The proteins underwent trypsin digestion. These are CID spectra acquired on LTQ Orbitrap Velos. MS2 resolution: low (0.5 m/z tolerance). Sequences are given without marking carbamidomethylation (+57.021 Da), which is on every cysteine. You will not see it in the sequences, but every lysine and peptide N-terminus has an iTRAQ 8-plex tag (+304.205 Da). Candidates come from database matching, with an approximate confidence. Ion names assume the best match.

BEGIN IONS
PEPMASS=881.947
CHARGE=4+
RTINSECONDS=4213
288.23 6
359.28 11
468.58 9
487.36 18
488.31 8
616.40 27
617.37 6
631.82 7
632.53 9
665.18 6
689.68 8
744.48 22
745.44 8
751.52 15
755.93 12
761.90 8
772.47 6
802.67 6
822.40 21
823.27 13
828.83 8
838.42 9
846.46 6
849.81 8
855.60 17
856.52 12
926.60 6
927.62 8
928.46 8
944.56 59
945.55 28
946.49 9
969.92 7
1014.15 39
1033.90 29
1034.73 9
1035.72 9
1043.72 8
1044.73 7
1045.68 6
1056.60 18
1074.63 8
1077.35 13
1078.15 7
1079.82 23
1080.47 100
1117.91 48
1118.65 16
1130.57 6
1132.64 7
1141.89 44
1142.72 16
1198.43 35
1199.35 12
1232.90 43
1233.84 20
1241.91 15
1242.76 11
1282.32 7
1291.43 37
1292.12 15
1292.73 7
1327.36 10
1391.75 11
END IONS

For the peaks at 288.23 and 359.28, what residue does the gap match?
They sit 71.05 apart, and that matches alanine (A) (residue mass 71.04).

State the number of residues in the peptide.
The peptide has 28 residues.

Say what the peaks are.
288.23 (y2); 359.28 (y3); 487.36 (y4); 616.40 (y5); 744.48 (y6); 944.56 (y8); 1043.72 (y9); 1130.57 (y10); 1033.90 (b15++); 1077.35 (b16++); 1141.89 (b17++); 1198.43 (b18++); 1241.91 (b19++); 1291.43 (b20++); 926.60 (y8-H2O); 1232.90 (b19-H2O++); 1282.32 (b20-H2O++); 488.31 (y4 isotope); 617.37 (y5 isotope); 745.44 (y6 isotope); 945.55 (y8 isotope)

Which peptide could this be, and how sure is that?
SLGM[Oxidation]NLVQVETECRQSELSVAEQEQALR
Certainty: near certain, 99%

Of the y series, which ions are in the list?
y2, y3, y4, y5, y6, y8, y9 and y10.

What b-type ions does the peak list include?
b15, b16, b17, b18, b19 and b20.